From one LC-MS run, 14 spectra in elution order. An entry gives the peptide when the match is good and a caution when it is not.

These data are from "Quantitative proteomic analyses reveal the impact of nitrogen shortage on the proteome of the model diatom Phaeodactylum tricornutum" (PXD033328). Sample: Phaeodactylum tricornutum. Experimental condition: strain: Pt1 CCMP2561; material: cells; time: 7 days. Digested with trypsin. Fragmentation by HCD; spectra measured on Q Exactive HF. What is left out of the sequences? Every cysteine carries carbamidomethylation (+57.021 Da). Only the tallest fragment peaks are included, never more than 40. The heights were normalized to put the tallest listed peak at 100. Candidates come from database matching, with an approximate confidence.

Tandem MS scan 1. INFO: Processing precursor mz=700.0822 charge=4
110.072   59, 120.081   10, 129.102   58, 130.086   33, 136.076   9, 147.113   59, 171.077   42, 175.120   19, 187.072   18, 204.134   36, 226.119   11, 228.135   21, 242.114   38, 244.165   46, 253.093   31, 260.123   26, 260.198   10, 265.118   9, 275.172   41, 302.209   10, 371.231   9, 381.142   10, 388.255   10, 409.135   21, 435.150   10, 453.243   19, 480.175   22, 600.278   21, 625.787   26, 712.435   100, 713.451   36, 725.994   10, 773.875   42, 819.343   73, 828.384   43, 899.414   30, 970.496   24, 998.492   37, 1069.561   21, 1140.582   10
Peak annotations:
147.11	y1 +K
204.13	y2 +G
275.17	y3 +A
773.88	y15(2+)
600.28	y17(3+) +HD
828.38	b7
899.41	b8 +A
998.49	b9 +V
625.79	b11(2+) +HD
129.10	y1-18
130.09	y1-17
970.50	a9
110.07	imm. H
Proposed peptides:
  RQPTTEDAVHDPTRGEDEGTLTDAGK with an M+1 precursor [very likely, 90%]
From protein: HSF-type DNA-binding domain-containing protein (PTTT1_LOCUS50710, A0A8J9X737); Location: 132-157; Protein's organism: Phaeodactylum tricornutum

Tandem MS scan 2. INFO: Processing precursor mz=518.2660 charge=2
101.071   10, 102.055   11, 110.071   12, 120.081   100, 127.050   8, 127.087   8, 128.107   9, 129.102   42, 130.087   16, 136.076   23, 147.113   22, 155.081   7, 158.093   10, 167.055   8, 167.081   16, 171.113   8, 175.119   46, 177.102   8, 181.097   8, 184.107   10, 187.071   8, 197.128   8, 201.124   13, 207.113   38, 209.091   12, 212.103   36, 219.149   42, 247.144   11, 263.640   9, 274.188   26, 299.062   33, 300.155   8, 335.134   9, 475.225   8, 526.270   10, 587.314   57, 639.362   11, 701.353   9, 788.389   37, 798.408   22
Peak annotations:
175.12	y1 +R
475.23	y4 +ENG
788.39	y7 +AEI
247.14	b2 +FV
158.09	y1-17
219.15	a2
300.16	int(VAE)
102.06	imm. E
120.08	imm. F
Proposed peptides:
  FVAEIENGR with an M+1 precursor [long shot, 25%]
  TVLHYSGMK [long shot, 20%]
Another sequence also explains some of the peaks.

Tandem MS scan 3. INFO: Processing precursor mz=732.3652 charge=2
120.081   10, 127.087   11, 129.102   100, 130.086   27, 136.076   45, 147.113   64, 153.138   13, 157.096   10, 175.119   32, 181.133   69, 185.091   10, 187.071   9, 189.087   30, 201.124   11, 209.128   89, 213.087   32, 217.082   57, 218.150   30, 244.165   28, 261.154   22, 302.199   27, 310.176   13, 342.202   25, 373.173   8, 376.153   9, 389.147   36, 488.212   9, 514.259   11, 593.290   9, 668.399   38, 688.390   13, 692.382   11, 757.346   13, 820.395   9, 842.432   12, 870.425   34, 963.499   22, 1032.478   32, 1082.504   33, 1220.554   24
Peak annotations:
147.11	y1 +K
218.15	y2 +A
593.29	y5 +PDY
514.26	b4
757.35	b7 +GEG
870.43	b8 +L
1082.50	b10 +PD
129.10	y1-18
130.09	y1-17
201.12	y2-17
842.43	a8
136.08	imm. Y
Proposed peptides:
  RIEDGEGLPDYAK with an M+1 precursor [near certain, 99%]
From protein: fumarate hydratase (FUM1, B7FWX5); Location: 430-442; Protein's organism: Phaeodactylum tricornutum

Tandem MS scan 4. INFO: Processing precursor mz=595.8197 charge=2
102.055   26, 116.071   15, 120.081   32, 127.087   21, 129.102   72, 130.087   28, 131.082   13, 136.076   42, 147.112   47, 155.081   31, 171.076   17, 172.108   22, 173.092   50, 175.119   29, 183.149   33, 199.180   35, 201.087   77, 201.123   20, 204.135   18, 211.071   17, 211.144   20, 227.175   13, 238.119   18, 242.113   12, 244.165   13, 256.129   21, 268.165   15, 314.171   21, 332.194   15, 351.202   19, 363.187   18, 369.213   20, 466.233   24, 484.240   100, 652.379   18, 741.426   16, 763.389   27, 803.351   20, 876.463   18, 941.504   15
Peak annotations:
147.11	y1 +K
363.19	y3 +SE
763.39	y7
876.46	y8 +I
201.09	b2 +AE
314.17	b3 +I
129.10	y1-18
130.09	y1-17
173.09	a2
102.06	imm. E
Proposed peptides:
  AEIIATEVSEK with an M+1 precursor [near certain, 99%]
From protein: SnoaL-like domain-containing protein (PHATRDRAFT_36197, B7G0N2); Location: 150-160; Protein's organism: Phaeodactylum tricornutum

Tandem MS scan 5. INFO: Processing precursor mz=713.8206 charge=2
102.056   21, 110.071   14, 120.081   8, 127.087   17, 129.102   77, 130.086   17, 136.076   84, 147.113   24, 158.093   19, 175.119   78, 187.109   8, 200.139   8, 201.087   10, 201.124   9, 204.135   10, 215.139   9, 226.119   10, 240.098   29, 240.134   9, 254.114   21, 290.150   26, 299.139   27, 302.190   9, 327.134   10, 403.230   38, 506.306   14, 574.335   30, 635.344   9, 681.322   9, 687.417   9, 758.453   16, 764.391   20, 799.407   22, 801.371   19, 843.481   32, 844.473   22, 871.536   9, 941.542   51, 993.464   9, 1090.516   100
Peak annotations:
175.12	y1 +R
506.31	y4 +FAL
635.34	y5 +E
764.39	y6 +E
993.46	y8 +ND
1090.52	y9 +P
158.09	y1-17
681.32	precursor-64(2+)
102.06	imm. E
120.08	imm. F
Proposed peptides:
  STM[Oxidation]PNDEEFALR with an M+1 precursor [near certain, 99%]
From protein: Aldehyde dehydrogenase domain-containing protein (PTTT1_LOCUS24567, A0A8J9X494); Location: 627-638; Protein's organism: Phaeodactylum tricornutum

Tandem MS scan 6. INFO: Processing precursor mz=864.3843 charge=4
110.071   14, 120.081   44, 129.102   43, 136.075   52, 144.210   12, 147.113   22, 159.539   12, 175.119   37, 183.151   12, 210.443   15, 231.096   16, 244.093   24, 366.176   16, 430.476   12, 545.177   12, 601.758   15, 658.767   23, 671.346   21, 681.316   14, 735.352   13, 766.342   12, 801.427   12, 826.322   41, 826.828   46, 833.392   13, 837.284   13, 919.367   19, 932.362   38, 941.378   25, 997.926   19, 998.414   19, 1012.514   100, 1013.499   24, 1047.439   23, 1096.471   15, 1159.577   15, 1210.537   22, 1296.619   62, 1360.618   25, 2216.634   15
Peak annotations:
175.12	y1 +R
735.35	y6
1360.62	y11
658.77	b11(2+)
826.32	b14(2+) +GYD
941.38	b16(2+) +ET
997.93	b17(2+) +L
1047.44	b18(2+) +V
671.35	y6-64
932.36	b16-18(2+)
110.07	imm. H
136.08	imm. Y
826.83	b14(2+)+i
Proposed peptides:
  IRDDDRGEEDDGYDETLVPIDYHENGM[Oxidation]IR with an M+1 precursor [very likely, 90%]
From protein: Metacaspase III c (MCA-IIIc, B7G6D3); Location: 211-239; Protein's organism: Phaeodactylum tricornutum

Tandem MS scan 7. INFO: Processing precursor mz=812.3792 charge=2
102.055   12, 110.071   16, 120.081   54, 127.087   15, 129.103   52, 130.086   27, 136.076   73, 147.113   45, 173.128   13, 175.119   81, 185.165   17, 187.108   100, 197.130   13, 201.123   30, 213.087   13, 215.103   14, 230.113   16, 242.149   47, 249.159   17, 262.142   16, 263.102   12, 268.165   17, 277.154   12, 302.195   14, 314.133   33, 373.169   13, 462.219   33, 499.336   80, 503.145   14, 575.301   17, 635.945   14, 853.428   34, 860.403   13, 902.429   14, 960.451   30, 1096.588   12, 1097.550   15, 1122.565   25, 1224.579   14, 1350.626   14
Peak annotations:
147.11	y1 +K
262.14	y2 +D
462.22	y4 +AE
575.30	y5 +L
215.10	b2 +DV
129.10	y1-18
130.09	y1-17
373.17	y3-18
187.11	a2
102.06	imm. E
Proposed peptides:
  DVEDEM[Oxidation]LSILAEDK with an M+1 precursor [very likely, 85%]
From protein: Transcription factor MYC/MYB N-terminal domain-containing protein (PTTT1_LOCUS37000, A0A8J9TAR8); Location: 259-272; Protein's organism: Phaeodactylum tricornutum

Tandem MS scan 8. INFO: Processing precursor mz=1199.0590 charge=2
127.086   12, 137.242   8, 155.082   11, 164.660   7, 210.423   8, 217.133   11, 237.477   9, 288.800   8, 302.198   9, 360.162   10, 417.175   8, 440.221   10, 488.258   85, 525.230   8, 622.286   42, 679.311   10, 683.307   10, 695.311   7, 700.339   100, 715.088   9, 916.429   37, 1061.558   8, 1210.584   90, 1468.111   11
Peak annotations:
488.26	y4
700.34	y6 +PD
1210.58	y11
916.43	y18(2+)
683.31	y6-17
127.09	int(GP-28)
155.08	int(GP)
417.18	int(DPFG)
525.23	int(PGGPTD)
Proposed peptides:
  FDPFGPPGGPTDPEQGVPDGQQR with an M+2 precursor [toss-up, 60%]

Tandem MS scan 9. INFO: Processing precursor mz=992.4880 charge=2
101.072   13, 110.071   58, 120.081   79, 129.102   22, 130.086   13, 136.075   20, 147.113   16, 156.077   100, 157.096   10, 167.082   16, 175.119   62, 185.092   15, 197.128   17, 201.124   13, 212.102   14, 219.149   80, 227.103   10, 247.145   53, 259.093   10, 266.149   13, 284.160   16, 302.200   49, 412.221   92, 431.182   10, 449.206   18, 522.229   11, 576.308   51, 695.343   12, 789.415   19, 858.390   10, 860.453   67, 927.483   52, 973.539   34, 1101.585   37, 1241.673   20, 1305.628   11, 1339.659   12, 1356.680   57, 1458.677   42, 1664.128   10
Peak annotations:
175.12	y1 +R
576.31	y5
789.42	y7 +NV
860.45	y8 +A
973.54	y9 +I
1101.59	y10 +Q
247.15	b2 +FV
449.21	b4 +SD
1356.68	y13-64
219.15	a2
101.07	imm. Q
120.08	imm. F
Proposed peptides:
  FVSDIN[Deamidated]GM[Oxidation]QIANVSNSLR with an M+2 precursor [very likely, 90%]
From protein: RRM domain-containing protein (PHATRDRAFT_47737, B7G4Q6); Location: 100-117; Protein's organism: Phaeodactylum tricornutum

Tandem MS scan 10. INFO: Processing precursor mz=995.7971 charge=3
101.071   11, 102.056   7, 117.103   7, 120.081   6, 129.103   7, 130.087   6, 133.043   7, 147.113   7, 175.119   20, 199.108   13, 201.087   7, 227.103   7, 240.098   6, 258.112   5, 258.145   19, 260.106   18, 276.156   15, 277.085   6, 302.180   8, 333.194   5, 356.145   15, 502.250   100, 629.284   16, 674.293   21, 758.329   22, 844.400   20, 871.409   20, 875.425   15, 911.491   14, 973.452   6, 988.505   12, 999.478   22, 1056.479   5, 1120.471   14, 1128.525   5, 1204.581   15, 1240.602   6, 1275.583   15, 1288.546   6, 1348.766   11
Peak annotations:
147.11	y1 +K
276.16	y2 +E
502.25	y4 +PE
674.29	y6 +GD
844.40	y8 +GL
973.45	y9 +E
1120.47	y10 +M[Oxidation]
227.10	b2 +EP
129.10	y1-18
130.09	y1-17
258.15	y2-18
1056.48	y10-64
1240.60	y12-64
875.43	b8-18
988.51	b9-18
1204.58	b11-18
102.06	a1
199.11	a2
201.09	int(AE)
277.09	int(M[Oxidation]E)
356.15	int(PEE)
101.07	imm. Q
Proposed peptides:
  EPVLSHTELTDAEEQAIM[Oxidation]EGLGDPEEK with an M+2 precursor [very likely, 90%]
From protein: Uncharacterized protein (PTTT1_LOCUS9437, A0A8J9SGI1); Location: 47-73; Protein's organism: Phaeodactylum tricornutum

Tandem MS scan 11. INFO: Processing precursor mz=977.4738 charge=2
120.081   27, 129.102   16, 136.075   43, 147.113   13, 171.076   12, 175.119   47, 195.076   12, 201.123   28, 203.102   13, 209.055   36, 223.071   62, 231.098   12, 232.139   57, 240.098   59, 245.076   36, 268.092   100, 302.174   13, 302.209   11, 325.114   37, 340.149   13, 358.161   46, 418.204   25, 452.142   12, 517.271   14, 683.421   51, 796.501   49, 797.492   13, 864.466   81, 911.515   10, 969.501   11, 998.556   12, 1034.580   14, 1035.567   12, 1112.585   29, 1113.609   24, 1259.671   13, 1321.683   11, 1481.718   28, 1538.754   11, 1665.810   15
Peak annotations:
147.11	y1 +K
797.49	b8
911.52	b9 +N
998.56	b10 +S
1113.61	b11 +D
129.10	y1-18
Proposed peptides:
  AGVTLVQKNSDRMMDCK with an M+1 precursor [toss-up, 40%]
  QALRDRDNNEAAPSGSPR [long shot, 20%]
Another sequence also explains some of the peaks.

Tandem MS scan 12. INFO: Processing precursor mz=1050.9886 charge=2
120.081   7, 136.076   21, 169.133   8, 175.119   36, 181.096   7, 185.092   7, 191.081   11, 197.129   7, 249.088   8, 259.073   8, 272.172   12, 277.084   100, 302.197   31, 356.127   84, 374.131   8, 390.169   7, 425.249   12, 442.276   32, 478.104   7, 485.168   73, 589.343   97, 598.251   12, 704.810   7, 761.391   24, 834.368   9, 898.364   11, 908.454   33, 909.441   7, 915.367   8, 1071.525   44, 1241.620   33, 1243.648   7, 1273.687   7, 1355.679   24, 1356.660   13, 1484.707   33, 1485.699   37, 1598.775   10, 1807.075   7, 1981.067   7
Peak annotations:
175.12	y1 +R
442.28	y4 +PAV
589.34	y5 +F
761.39	y7 +GD
908.45	y8 +F
1071.53	y9 +Y
1241.62	y11 +GI
1356.66	y12 +N[Deamidated]
1485.70	y13 +E
1598.78	y14 +I
374.13	b3 +EPM[Oxidation]
425.25	y4-17
356.13	b3-18
485.17	b4-18
598.25	b5-18
249.09	int(M[Oxidation]E-28)
259.07	int(M[Oxidation]E-18)
277.08	int(M[Oxidation]E)
390.17	int(M[Oxidation]EI)
120.08	imm. F
136.08	imm. Y
Proposed peptides:
  EPM[Oxidation]EIEN[Deamidated]GIYFGDFPAVR [likely, 70%]
  EPM[Oxidation]EIENGIYFGDFPAVR with an M+1 precursor [long shot, 20%]
Either deamidation, or the instrument picked a heavier isotope.
From protein: Plastid lipid-associated protein/fibrillin conserved domain-containing protein (PTTT1_LOCUS33885, A0A8J9X5W4); Location: 143-160; Protein's organism: Phaeodactylum tricornutum

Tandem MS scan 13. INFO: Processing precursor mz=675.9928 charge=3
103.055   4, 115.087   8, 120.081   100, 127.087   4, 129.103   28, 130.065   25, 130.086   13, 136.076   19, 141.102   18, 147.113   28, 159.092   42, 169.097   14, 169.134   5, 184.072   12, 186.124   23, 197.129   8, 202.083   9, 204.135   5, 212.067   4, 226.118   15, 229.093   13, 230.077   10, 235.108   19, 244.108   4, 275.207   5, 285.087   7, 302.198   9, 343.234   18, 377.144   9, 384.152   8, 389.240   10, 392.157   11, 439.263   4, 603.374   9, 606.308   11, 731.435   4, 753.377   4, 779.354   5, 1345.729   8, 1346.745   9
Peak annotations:
147.11	y1 +K
389.24	y3 +LE
603.37	y5 +TI
731.44	y6 +Q
129.10	y1-18
130.09	y1-17
184.07	int(GGS-18)
202.08	int(GGS)
120.08	imm. F
159.09	imm. W
Proposed peptides:
  LPESM[Oxidation]GGSWDAFQTILEK with an M+1 precursor [toss-up, 60%]

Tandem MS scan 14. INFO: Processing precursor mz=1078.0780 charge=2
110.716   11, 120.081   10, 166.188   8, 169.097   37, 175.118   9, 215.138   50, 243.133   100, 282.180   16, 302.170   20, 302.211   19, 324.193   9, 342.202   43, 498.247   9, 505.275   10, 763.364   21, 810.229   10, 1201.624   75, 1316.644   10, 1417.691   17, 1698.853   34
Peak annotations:
175.12	y1 +R
763.36	y6
1201.62	y10
1316.64	y11 +D
1417.69	y12 +T
1698.85	y15 +PAI
243.13	b2 +EI
342.20	b3 +V
324.19	b3-18
215.14	a2
169.10	int(PA)
282.18	int(LPA)
Proposed peptides:
  EIVLPAITDPIIDTATWER with an M+2 precursor [very likely, 90%]
From protein: START domain-containing protein (PHATRDRAFT_47341, B7G311); Location: 164-182; Protein's organism: Phaeodactylum tricornutum